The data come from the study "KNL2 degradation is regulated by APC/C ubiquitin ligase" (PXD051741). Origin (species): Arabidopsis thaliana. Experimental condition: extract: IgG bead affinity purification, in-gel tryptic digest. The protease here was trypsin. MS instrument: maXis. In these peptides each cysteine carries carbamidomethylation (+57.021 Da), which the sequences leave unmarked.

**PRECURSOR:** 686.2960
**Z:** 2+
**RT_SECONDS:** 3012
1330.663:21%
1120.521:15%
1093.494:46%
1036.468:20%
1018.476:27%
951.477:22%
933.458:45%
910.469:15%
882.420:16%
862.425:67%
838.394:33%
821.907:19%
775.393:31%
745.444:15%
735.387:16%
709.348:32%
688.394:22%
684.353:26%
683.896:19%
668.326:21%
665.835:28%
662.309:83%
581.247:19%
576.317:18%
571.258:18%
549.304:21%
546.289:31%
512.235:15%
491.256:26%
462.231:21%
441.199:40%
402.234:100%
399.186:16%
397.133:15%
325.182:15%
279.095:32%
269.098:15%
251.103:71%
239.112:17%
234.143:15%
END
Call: DYGGDEWFPASK 99%
Modified residues: none | Molecular formula: C63H82N14O21 | Calculated monoisotopic mass: 1370.5779 Da | Mass error: -0.3 ppm | Bond coverage: 6 of 11 | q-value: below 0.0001 | Precursor neutral mass: 1370.577 Da | Order not shown by the fragments: D1-Y2, G4-E6, P9-A10, S11-K12
Fragment annotation: 234.143 (y2), 402.234 (y4), 549.304 (y5), 735.387 (y6), 1036.468 (y9), 1093.494 (y10), 279.095 (b2), 1018.476 (y9-H2O), 251.103 (a2)